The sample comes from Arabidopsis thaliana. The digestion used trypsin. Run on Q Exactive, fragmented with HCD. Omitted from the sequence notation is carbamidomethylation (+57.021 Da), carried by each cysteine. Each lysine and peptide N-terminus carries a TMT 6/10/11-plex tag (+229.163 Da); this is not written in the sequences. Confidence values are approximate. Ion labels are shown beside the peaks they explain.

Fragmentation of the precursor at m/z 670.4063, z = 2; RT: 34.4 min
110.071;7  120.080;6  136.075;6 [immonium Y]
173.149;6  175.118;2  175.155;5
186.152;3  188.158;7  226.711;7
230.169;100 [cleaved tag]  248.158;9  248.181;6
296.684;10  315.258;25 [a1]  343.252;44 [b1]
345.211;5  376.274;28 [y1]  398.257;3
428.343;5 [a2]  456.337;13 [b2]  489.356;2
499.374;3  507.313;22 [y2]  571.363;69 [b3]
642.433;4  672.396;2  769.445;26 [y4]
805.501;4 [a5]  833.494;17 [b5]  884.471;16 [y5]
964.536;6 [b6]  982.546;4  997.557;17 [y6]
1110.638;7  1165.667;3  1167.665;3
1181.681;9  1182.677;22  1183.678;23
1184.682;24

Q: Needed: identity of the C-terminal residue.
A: K = lysine.

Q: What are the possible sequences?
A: LIDVYMK (prob. 0.99)

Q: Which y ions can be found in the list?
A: y1, y2, y4, y5 and y6.

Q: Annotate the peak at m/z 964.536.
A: The m/z 964.536 peak is b6, meaning the first 6 residues (LIDVYM), charge 1+.

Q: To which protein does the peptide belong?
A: Ribosome-recycling factor, chloroplastic (RRF, Q9M1X0), residues 253 to 259; it is shared, with other genes numbering 2.